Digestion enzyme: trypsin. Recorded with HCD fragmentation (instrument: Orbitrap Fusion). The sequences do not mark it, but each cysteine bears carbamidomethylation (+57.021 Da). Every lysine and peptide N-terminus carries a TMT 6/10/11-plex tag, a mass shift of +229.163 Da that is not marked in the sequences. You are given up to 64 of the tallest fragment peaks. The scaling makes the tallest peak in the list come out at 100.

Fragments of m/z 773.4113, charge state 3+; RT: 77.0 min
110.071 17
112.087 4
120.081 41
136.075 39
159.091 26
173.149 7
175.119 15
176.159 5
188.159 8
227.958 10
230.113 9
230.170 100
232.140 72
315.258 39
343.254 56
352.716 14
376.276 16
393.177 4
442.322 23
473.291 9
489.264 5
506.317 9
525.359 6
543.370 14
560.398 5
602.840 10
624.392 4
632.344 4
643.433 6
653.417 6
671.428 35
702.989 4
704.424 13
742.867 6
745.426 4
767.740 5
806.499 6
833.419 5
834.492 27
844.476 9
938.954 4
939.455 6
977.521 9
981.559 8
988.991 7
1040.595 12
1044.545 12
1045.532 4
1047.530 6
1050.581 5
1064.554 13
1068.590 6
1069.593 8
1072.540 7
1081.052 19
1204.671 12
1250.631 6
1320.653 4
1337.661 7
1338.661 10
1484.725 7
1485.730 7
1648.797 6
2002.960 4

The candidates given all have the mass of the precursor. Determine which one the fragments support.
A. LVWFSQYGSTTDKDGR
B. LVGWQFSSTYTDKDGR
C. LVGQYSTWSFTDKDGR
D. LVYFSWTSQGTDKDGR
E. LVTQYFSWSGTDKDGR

(E)

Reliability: near certain
Peak labels: whole tag (230.170), y2 (232.140), b1 (343.254), imm(F) (120.081), imm(Y) (136.075), a1 (315.258), b4 (671.428), b5 (834.492), imm(W) (159.091), b2 (442.322), y1 (175.119), y4^2 (352.716), b3 (543.370), y8 (1064.554), y4 (704.424), a7 (1040.595), y10+i (1338.661), internal-TQ (230.113), y7 (977.521), internal-DK (473.291), b7+i (1069.593), b6 (981.559), y10 (1337.661), y11+i (1485.730), y11 (1484.725), b7 (1068.590), a4 (643.433), b3-18 (525.359), y14^2+i (939.455), y9 (1250.631), y8-17 (1047.530), b4-18 (653.417), y11^2 (742.867), a5 (806.499), p-17^3 (767.740), y7^2 (489.264), b7-18 (1050.581), internal-TQY (393.177), y14^2 (938.954), imm(R-17) (112.087)